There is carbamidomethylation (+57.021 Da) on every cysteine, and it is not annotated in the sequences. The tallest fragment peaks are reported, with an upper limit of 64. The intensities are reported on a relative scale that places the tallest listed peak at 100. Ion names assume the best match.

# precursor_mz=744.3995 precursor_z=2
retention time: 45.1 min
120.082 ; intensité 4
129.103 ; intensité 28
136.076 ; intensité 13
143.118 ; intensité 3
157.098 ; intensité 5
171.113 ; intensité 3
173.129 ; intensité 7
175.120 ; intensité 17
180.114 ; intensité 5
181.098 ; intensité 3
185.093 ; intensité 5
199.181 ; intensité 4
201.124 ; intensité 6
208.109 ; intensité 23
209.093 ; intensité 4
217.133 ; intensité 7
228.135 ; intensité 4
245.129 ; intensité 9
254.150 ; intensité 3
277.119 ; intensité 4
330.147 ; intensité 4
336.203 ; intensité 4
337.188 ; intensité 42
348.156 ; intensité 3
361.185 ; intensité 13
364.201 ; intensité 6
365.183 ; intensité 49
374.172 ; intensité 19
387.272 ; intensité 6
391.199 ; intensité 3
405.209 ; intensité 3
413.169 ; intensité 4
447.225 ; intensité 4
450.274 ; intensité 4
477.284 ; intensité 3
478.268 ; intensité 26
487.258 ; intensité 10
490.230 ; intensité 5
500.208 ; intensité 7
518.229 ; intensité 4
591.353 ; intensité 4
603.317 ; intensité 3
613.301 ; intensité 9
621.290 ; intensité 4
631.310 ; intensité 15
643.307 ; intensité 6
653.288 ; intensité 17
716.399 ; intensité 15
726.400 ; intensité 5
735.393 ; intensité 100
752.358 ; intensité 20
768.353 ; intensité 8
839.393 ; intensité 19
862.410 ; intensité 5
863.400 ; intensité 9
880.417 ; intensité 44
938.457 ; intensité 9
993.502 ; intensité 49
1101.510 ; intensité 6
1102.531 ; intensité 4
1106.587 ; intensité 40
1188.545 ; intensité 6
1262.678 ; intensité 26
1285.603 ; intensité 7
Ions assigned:
175.120  y1
361.185  y3
490.230  y4
653.288  y5
752.358  y6
880.417  y7
993.502  y8
1106.587  y9
1262.678  y11
862.410  y7-H2O
863.400  y7-NH3
208.109  b2-H2O
209.093  b2-NH3
364.201  b4-H2O
365.183  b4-NH3
477.284  b5-H2O
478.268  b5-NH3
591.353  b6-NH3
735.393  precursor-H2O(2+)
129.103  int. GV-CO
157.098  int. GV
228.135  int. QV
254.150  int. PGV
391.199  int. QVY
136.076  Imm-Y
Putative peptide: QPGVLIQVYEGER
Chance of being right: 0.99
PTMs: none | Chemical formula: C66H106N18O21 | Monoisotopic mass: 1486.7780 Da | Precursor error: +4.3 ppm | Bond coverage: 9 of 12 | Observed mass: 1486.784 Da | Order taken from the database: Q1-P2, G3-V4, G11-E12

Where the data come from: Biological source: Homo sapiens. The data were collected using HCD fragmentation.